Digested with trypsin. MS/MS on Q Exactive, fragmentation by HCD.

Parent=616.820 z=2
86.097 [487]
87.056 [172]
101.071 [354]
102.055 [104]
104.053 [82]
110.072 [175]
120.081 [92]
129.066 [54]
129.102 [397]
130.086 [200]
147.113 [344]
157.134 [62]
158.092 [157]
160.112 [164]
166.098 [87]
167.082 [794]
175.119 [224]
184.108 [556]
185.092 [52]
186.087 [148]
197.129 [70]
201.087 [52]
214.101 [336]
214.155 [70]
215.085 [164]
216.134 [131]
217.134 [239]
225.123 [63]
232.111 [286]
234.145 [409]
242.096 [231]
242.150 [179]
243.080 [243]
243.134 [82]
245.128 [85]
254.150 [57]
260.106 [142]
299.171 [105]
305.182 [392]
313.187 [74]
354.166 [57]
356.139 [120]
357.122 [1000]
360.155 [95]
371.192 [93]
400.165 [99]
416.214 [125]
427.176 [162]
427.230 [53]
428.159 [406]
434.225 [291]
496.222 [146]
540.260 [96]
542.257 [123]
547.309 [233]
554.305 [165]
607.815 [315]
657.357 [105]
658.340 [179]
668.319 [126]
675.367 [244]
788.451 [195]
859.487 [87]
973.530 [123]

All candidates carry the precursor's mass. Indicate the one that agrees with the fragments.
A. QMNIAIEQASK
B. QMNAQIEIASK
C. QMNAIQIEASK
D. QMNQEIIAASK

Option C.

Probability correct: 99%
Assignments: 86.097 is immonium L/I; 87.056 is immonium N; 101.071 is a1; 102.055 is immonium E; 104.053 is immonium M; 129.102 is y1-H2O; 130.086 is y1-NH3; 147.113 is y1; 158.092 is internal-NA-CO; 186.087 is internal-NA; 201.087 is internal-EA; 214.155 is internal-IQ-CO; 216.134 is y2-H2O; 225.123 is internal-IE-H2O; 232.111 is a2; 234.145 is y2; 242.096 is b2-H2O; 242.150 is internal-IQ; 243.080 is b2-NH3; 243.134 is internal-IE; 260.106 is b2; 299.171 is internal-NAI; 305.182 is y3; 313.187 is internal-AIQ; 356.139 is b3-H2O; 357.122 is b3-NH3; 371.192 is internal-QIE; 416.214 is y4-H2O; 427.176 is b4-H2O; 427.230 is internal-NAIQ; 428.159 is b4-NH3; 434.225 is y4; 540.260 is b5-H2O; 547.309 is y5; 607.815 is p-H2O++; 657.357 is y6-H2O; 658.340 is y6-NH3; 668.319 is b6-H2O; 675.367 is y6; 788.451 is y7; 859.487 is y8; 973.530 is y9